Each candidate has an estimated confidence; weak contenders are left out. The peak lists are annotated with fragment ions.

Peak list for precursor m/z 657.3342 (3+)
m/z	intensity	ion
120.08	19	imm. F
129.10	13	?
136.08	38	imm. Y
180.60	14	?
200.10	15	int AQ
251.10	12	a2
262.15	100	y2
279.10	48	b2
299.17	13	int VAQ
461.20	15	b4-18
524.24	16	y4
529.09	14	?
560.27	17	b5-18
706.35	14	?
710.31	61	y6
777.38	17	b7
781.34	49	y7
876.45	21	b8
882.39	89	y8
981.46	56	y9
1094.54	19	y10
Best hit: YDVTVAQVLVTAADFDSR
Match confidence: near certain, 99%
Theoretical neutral mass: 1968.9793 Da | Precursor error: +0.8 ppm | Explained intensity: 92% | Bonds covered: 9 of 17 | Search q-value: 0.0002 | Stretches of unproven order: Y1-D2, V3-Q7, A13-D14, F15-D16, S17-R18

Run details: The origin of the sample is Nautilia sp. PV-1. Cells lysed in Laemmli buffer with sonication and urea, SDS-PAGE gel bands trypsin-digested, peptides desalted on a precolumn and separated on a 75 µm nano column; label-free spectral counting on Q Exactive HF with nanoelectrospray. Recorded for this sample: strain: PV-1; material: cells; genome: NZ_CP026530. The enzyme used for digestion was trypsin. Mass spectrometer used: Q Exactive HF.